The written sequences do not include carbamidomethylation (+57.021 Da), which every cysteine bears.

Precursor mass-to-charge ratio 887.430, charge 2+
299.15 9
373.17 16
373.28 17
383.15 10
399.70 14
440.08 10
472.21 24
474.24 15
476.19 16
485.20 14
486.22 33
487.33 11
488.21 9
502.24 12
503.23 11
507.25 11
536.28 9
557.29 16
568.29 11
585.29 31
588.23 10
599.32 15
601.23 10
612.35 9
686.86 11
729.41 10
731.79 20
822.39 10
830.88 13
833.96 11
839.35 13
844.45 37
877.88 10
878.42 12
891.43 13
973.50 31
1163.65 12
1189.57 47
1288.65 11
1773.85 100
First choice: LADADVSEEDQNNLLK 99%
Elemental formula: C73H120N20O31 | Theoretical neutral mass: 1772.8428 Da | Cleavages seen: 8 of 15 | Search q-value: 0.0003 | Order not shown by the fragments: A2-D5, S7-E8, Q11-N12, L14-K16
Fragment assignments: internal-ADVS at 373.17, y3 at 373.28, b5 at 486.22, y4 at 487.33, a6 at 557.29, b6 at 585.29, y6 at 729.41, y15++ at 830.88, y7 at 844.45, precursor-H2O++ at 878.42, y8 at 973.50, y10 at 1189.57, y11 at 1288.65, precursor at 1773.85

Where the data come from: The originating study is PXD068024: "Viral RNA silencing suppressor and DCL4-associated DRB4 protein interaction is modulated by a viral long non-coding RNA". The sample is from Nicotiana benthamiana. Conditions of this sample: material: leaf; treatment: TurboID-EYFP-p14 (bait); extract: streptavidin enrichment of biotinylated proteins; dose: 200 µM biotin; time: 40 h post-infiltration plus 6 h biotin; method: timsTOF Pro 2, DDA. Enzyme: trypsin.